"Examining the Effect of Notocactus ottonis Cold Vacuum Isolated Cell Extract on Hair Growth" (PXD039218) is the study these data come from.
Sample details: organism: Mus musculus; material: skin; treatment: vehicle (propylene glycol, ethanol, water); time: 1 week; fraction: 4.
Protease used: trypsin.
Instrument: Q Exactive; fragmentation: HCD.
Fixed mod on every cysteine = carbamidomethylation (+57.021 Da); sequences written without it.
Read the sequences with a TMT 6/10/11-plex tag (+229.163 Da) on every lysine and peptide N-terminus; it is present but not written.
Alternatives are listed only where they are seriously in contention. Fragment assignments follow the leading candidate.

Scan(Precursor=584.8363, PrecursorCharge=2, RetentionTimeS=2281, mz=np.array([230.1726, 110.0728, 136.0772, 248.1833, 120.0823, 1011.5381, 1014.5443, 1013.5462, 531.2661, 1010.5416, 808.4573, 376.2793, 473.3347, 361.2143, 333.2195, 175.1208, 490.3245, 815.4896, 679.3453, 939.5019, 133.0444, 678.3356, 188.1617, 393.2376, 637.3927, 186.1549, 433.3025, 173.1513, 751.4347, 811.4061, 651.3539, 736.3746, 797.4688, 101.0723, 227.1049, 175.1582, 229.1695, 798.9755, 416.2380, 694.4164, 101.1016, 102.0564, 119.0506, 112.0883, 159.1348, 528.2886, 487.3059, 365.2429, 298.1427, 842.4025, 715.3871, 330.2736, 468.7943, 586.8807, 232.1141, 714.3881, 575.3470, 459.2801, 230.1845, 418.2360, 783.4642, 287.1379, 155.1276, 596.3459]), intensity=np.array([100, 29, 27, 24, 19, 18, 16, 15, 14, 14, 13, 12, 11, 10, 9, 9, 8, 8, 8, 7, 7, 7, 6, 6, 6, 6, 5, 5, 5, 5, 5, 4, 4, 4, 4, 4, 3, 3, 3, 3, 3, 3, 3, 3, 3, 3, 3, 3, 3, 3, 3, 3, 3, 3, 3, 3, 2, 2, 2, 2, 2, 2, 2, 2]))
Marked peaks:
y1 +K: 376.28
y2 +G: 433.30
y3 +G: 490.32
y4 +F: 637.39
y5 +G: 694.42
y6 +G: 751.43
y7 +G: 808.46
b1 +M: 361.21
b2 +G: 418.24
b5 +GGF: 679.35
b6 +G: 736.37
a1: 333.22
a5: 651.35
immonium F: 120.08
tag ion: 230.17
Assignment: MGGGFGGK
Conf.: firm
Matched intensity: 40%; Source protein: Xanthine dehydrogenase/oxidase (Xdh, Q00519); Location: 797-804; Measured neutral mass: 1167.658 Da